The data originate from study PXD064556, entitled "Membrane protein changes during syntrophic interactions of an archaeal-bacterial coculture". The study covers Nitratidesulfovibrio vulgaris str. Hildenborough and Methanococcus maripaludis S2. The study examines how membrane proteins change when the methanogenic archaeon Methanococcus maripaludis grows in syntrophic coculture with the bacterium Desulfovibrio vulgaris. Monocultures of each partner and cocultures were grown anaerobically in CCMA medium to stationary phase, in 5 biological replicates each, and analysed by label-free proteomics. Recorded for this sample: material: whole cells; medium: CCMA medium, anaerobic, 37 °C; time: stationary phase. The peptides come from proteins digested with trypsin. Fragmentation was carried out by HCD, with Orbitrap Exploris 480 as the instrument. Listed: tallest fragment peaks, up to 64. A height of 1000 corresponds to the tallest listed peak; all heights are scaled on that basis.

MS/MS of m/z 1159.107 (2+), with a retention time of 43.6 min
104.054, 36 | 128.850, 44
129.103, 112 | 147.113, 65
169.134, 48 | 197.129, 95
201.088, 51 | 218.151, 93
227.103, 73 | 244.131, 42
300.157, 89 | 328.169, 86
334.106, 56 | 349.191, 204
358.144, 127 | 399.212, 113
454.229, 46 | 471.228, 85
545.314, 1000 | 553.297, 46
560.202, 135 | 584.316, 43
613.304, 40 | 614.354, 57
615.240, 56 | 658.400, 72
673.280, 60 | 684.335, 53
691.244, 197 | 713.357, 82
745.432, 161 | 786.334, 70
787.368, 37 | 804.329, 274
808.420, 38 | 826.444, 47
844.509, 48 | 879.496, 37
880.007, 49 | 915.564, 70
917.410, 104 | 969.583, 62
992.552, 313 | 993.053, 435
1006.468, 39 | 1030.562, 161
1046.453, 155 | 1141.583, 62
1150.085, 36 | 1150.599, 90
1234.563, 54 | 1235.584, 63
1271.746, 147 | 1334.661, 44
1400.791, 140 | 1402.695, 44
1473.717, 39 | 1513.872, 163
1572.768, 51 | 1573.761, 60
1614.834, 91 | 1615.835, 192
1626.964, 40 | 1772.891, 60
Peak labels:
104.05 imm M
129.10 y1-H2O
147.11 y1
169.13 int PV-CO
197.13 int PV
218.15 y2
227.10 int PE
244.13 int KD
328.17 int PVM
334.11 b3
349.19 y3
358.14 int PEM
471.23 int PEMI
545.31 y5
560.20 b5
584.32 int PEMIL
658.40 y6
691.24 b6
713.36 int PEMILE
745.43 y7
804.33 b7
844.51 y8
879.50 y16++
917.41 b8
992.55 y18++
993.05 y18++ 13C
1030.56 y10
1046.45 b9
1150.09 precursor-H2O++
1150.60 precursor-NH3++
1271.75 y12
1400.79 y13
1473.72 b13
1513.87 y14
1572.77 b14
1573.76 b14 13C
1626.96 y15
1772.89 b16
Match: MSDPEMILEIKDAVSIPVMAK
ID confidence: almost certain
PTMs: none
Elemental formula: C101H173N23O32S3
Calculated mass: 2316.1779 Da
Intensity explained: 76%
Backbone bonds with an ion: 14 of 20
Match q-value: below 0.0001
Protein: Pyridoxal 5'-phosphate synthase subunit PdxS (pdxS, Q6M115)
Protein positions: 61-81
Species: Methanococcus maripaludis